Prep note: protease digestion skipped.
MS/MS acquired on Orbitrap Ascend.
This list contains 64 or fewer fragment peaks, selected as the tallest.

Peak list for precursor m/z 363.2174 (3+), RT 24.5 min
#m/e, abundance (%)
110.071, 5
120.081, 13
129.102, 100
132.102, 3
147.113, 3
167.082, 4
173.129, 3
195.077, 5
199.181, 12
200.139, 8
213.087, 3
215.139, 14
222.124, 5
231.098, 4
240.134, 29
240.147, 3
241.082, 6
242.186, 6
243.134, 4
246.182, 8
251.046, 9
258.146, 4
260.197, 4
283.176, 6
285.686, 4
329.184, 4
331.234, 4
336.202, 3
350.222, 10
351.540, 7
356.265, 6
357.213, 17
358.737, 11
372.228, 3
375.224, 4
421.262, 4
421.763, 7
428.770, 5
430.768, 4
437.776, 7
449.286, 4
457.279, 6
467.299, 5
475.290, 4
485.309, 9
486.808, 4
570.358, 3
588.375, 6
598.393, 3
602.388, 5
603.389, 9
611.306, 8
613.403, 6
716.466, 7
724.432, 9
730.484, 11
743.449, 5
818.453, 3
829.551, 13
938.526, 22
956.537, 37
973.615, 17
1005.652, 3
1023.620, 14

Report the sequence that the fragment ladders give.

Taking the precursor at m/z 363.2174 with its charge of 3+, we get a neutral mass of 1086.630 Da.

y series read C-terminus first; origin at water plus a proton (19.018):
y1 132.102: +113.084 = L/I
y2 260.197: +128.095 = K
y3 331.234: +71.037 = A
y5 588.375: +257.141 = maybe E + K, or R + T; order not shown
y6 716.466: +128.091 = K
y7 829.551: +113.085 = L/I
Step from the final y ion to the whole peptide (MH+): 258.09 = a gap consistent with E + E

Putting the steps together: {258.09}LK{257.141}AKL. This is not a full sequence. L = Leu or Ile.

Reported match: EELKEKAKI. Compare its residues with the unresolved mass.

EE accounts for the 258.09 gap (calc. 258.085).
EK accounts for the 257.141 gap (calc. 257.138).
Total: 1086.628 Da calculated, 1086.630 Da from the precursor.

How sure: 0.99
Ion assignments: 132.102 y(1); 231.098 a(2); 241.082 b(2)-H2O; 242.186 y(2)-H2O; 260.197 y(2); 285.686 y(5)-H2O++; 329.184 internal-EKA; 331.234 y(3); 350.222 y(6)-NH3++; 357.213 precursor-H2O+++; 358.737 y(6)++; 457.279 internal-KEKA; 570.358 y(5)-H2O; 588.375 y(5); 611.306 b(5)-H2O; 716.466 y(6); 829.551 y(7); 938.526 b(8)-H2O; 956.537 b(8)